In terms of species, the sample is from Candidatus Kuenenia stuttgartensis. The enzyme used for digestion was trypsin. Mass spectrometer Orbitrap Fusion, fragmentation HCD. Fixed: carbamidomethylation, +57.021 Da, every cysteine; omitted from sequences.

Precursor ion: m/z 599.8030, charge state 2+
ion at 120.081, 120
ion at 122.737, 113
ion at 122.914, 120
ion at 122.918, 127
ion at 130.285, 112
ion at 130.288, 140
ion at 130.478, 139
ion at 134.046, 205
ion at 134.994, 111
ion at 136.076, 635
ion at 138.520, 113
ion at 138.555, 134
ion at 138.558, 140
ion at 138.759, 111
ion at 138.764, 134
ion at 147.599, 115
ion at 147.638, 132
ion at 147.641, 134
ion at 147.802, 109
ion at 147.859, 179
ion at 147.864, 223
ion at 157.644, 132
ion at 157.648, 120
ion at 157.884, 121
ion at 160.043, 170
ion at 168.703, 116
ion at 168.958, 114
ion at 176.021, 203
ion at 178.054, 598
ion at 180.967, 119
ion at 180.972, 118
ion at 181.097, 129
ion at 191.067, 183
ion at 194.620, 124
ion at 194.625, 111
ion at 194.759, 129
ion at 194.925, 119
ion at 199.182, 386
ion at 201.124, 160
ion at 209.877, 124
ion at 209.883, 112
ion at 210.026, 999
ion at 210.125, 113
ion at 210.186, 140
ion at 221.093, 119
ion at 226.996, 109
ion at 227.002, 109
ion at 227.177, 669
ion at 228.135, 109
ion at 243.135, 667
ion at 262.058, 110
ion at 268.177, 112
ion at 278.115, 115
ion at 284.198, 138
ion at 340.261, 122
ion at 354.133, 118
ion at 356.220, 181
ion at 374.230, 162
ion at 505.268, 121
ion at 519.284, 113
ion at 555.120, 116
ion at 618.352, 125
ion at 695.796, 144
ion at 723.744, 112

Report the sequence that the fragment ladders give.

A precursor at m/z 599.8030 with charge 2+ means a neutral mass of 1197.591 Da.

Start at 19.018 (water plus a proton) and follow the y series from the C-terminus:
y1 134.046: +115.028 = D
y2 191.067: +57.021 = G
y3 354.133: +163.066 = Y
From the last y ion up to MH+: 844.47 = residues left unassigned

b series read N-terminus first; origin at a proton (1.007):
b2 227.177: +226.170 = possibly L/I + L/I
b3 356.220: +129.043 = E
b4 519.284: +163.064 = Y
b5 618.352: +99.068 = V

Across the two ladders, b 618.352 to the complement of y 354.133: 227.12 = possibly A + R, or L/I + N, or Q + V (order not shown)

Combined: [226.170 Da]EYV[227.12 Da]YGD. These steps give only the mass of each gap.

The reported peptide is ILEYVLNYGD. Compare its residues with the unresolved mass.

Gap 226.170 -> IL (226.168)
Gap 227.12 -> LN (227.127)
Peptide mass: 1197.592 Da (calculated).

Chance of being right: 99%
Assignments: y1 134.046, y2 191.067, y3 354.133, b2 227.177, b3 356.220, b4 519.284, b5 618.352, a2 199.182, int. LEYV 505.268, Imm-Y 136.076